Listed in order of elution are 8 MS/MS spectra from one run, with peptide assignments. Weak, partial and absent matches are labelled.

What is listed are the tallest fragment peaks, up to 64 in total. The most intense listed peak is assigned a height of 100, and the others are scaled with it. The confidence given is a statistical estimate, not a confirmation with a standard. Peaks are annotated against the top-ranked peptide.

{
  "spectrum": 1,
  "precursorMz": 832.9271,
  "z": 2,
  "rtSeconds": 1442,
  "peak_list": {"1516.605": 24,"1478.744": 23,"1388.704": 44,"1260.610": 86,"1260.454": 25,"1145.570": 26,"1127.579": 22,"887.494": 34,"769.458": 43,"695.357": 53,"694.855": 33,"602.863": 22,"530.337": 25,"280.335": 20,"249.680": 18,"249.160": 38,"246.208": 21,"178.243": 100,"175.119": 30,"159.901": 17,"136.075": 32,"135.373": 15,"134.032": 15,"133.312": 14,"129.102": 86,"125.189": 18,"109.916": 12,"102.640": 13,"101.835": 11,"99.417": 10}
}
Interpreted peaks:
ion	m/z
immonium Y	136.08
y1	175.12
a2	249.16
y4	530.34
y11^2	694.86
y11^2 iso1	695.36
y7	887.49
y9-H2O	1127.58
y9	1145.57
y10	1260.61
y11	1388.70
Potential peptides:
  YLKDEEEIDVKQR, 99%

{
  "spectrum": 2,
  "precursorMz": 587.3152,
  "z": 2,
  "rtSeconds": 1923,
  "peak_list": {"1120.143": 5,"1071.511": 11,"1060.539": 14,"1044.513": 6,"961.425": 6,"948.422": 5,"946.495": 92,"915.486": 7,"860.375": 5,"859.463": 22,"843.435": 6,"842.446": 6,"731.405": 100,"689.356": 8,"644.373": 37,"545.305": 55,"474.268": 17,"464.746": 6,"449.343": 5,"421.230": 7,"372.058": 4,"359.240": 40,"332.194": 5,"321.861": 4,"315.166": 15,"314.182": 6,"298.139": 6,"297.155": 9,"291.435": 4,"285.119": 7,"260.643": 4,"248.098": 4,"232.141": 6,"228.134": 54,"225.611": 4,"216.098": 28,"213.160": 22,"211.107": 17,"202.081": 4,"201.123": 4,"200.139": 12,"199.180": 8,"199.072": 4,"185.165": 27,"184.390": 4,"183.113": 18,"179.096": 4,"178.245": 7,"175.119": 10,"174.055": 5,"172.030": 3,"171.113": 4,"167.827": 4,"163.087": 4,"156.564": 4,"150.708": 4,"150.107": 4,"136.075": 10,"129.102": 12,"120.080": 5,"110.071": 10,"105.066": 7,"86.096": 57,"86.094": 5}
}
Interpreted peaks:
ion	m/z
immonium L/I	86.10
internal VA	171.11
y1	175.12
a2	200.14
internal NS	202.08
b2-NH3	211.11
internal SQ	216.10
b2	228.13
b3-H2O	297.16
b3-NH3	298.14
b3	315.17
y3	359.24
y8-H2O^2	421.23
y9-H2O^2	464.75
y4	474.27
y5	545.31
y6	644.37
y7	731.41
y8	859.46
y9	946.50
y10	1060.54
Potential peptides:
  LNSQSVADALR, 99%

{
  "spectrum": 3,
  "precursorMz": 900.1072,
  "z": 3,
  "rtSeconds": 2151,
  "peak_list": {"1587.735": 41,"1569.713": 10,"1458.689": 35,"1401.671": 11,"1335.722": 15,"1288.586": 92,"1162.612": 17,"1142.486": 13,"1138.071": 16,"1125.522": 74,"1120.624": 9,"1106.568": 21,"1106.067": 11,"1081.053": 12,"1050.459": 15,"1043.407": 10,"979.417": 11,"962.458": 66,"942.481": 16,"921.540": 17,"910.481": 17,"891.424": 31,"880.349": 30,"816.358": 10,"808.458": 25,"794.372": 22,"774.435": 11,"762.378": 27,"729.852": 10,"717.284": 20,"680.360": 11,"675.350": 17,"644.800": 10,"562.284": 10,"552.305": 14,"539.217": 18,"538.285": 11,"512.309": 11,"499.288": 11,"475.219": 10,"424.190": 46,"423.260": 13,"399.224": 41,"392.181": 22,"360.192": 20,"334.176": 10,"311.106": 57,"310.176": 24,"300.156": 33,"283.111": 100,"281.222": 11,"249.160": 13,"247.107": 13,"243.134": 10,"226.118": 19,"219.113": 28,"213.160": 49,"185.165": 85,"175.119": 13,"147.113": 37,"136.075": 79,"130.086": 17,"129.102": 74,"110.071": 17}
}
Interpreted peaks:
ion	m/z
y1-H2O	129.10
y1-NH3	130.09
immonium Y	136.08
y1	147.11
b2-CH4SO	247.11
a2	283.11
y2	310.18
b2	311.11
internal YLG	334.18
b3-CH4SO	360.19
internal YID	392.18
y3	423.26
b3	424.19
b4-CH4SO	475.22
internal IKQE	499.29
b4	539.22
y4	552.31
y5	680.36
y6	808.46
b14-H2O^2	816.36
y16-CH4SO^2	910.48
y7	921.54
y16^2	942.48
y19-CH4SO^2	1106.07
y19-CH4SO^2 iso1	1106.57
y19^2	1138.07
y11	1335.72
Potential peptides:
  M(ox)YIDYLGTDKM(ox)TNAQIKQELYK, 99%
Probably co-isolated: VIEGLYYAESHEYVK (2+, m/z 900.44): b2 213.16, b4 399.22, b5 512.31, y4 538.29, y5 675.35, y6 762.38, y7 891.42, y8 962.46, y9 1125.52, y10 1288.59, y11 1401.67, y12 1458.69, y13 1587.74

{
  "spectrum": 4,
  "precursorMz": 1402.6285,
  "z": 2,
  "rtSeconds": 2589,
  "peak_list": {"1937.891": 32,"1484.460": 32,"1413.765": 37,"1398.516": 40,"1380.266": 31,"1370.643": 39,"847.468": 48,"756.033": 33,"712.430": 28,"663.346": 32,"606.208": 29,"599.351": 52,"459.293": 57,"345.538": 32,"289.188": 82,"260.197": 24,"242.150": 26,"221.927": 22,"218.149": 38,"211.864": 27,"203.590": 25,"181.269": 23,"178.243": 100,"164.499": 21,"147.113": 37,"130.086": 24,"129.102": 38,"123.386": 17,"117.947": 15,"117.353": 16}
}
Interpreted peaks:
ion	m/z
y1-H2O	129.10
y1-NH3	130.09
y1	147.11
y2	218.15
internal ALG	242.15
y3	289.19
y5	459.29
y7-CH4SO	599.35
b5-H2O	606.21
y7	663.35
y8-CH4SO	712.43
y9	847.47
b12	1398.52
y16-CH4SO	1413.77
Potential peptides:
  ESEYDTFTC(cam)GHASNSISAALGM(ox)AVAAK, 90%

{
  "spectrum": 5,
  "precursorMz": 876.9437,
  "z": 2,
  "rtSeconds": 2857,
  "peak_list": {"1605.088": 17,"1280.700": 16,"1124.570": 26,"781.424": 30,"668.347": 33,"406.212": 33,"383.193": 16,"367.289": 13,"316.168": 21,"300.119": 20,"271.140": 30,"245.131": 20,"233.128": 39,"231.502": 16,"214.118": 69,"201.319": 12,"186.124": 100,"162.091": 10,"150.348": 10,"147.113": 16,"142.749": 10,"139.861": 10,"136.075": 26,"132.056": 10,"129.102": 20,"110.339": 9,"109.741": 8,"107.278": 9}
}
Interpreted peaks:
ion	m/z
y1-H2O	129.10
immonium Y	136.08
y1	147.11
a2	186.12
b2	214.12
b3	271.14
y3	406.21
y5	668.35
y6	781.42
y9	1124.57
Potential peptides:
  NVGASTVDEVIYVMQK, 90%

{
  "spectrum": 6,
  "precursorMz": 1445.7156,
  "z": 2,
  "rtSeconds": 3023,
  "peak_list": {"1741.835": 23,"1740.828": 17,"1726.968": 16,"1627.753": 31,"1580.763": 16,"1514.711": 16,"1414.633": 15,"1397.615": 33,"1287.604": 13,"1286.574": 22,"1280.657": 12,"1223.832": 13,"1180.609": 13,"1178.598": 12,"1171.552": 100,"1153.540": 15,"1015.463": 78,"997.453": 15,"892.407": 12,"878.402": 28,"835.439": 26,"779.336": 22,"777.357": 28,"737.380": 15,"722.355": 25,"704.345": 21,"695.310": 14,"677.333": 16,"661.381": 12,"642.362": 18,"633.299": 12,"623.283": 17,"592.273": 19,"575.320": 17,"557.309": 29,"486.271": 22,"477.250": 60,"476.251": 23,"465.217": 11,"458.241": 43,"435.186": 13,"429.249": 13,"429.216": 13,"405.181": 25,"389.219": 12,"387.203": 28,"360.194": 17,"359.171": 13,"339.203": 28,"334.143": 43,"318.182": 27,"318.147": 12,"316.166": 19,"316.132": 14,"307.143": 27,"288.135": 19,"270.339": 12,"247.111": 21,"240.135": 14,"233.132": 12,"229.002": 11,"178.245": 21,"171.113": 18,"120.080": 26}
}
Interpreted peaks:
ion	m/z
immonium F	120.08
b2	171.11
internal VM(ox)	247.11
y2	307.14
internal SVM(ox)-H2O	316.13
internal PFA	316.17
b3	318.18
internal SVM(ox)	334.14
internal VM(ox)L	360.19
b4	389.22
internal ASVM(ox)	405.18
internal LPFA	429.25
b5-H2O	458.24
b5	476.25
y4	477.25
b6-H2O	557.31
b6	575.32
y5	592.27
internal PFALNV	642.36
b7-H2O	704.35
b7	722.36
y7	777.36
b8	835.44
y8	878.40
y9-H2O	997.45
y9	1015.46
y11-H2O	1153.54
y11	1171.55
y12	1286.57
y13-NH3	1397.62
y13	1414.63
y15	1627.75
y16	1740.83
y16 iso1	1741.84
Potential peptides:
  VAFASVM(ox)LPFALNVQDGVHTNADGLC(cam)K, 99%

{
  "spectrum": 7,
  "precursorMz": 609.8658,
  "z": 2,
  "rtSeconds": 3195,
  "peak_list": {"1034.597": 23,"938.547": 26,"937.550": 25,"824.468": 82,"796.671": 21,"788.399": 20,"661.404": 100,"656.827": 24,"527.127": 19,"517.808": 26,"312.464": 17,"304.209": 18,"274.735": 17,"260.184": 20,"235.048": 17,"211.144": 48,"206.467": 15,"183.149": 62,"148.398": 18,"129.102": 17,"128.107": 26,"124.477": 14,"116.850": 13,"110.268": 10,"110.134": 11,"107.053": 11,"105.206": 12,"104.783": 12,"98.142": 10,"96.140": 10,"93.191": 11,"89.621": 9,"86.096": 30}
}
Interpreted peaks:
ion	m/z
immonium L/I	86.10
y8^2	517.81
y5	661.40
y6	824.47
y7	937.55
y7 iso1	938.55
y8	1034.60
Potential peptides:
  IAPIYPLYLR, 90%

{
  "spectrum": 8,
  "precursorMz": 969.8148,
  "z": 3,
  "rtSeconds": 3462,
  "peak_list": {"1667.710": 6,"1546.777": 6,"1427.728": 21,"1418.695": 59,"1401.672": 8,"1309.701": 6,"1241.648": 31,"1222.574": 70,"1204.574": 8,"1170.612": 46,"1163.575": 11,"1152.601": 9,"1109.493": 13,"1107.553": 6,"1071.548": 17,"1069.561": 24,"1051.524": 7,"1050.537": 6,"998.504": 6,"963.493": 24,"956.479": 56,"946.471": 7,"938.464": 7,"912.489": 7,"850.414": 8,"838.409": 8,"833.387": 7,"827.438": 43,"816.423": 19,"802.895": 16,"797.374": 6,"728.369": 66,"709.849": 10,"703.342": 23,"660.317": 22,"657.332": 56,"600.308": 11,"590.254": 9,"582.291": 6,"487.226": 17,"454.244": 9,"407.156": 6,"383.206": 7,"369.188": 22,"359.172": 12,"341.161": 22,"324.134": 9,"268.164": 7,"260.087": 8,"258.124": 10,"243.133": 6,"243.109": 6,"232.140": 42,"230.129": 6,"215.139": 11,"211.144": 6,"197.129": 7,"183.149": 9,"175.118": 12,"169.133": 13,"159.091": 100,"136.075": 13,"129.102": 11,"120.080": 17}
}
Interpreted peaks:
ion	m/z
immonium F	120.08
immonium Y	136.08
immonium W	159.09
y1	175.12
a2	183.15
b2	211.14
y2	232.14
internal SGD	260.09
internal WAT-H2O	341.16
internal WAT	359.17
internal PVW	383.21
internal FSGD	407.16
internal PVWA	454.24
internal PSYNQ	590.25
b6	703.34
b7	816.42
b8-NH3	946.47
b8	963.49
b10	1107.55
b11	1222.57
b13-NH3	1401.67
b13	1418.70
Potential peptides:
  IPSYNQLFSGDPVWATLEIAGLGMDGR, 75%
  PISYNQLFSGDPVWATLEIAGLGMDGR, 15%

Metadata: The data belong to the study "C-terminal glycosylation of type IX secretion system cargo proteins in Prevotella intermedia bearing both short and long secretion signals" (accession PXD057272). Organism(s): Prevotella intermedia ATCC 25611 = DSM 20706. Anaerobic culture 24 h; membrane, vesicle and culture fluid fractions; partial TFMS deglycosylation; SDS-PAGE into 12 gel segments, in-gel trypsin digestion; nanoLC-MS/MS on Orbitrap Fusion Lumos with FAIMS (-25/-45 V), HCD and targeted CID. Experimental condition: strain: ATCC 25611; medium: brain-heart infusion and tryptic soy broth with hemin, vitamin K and cysteine; time: 24 h growth. Cleavage enzyme: trypsin. Spectrometer: Orbitrap Fusion Lumos.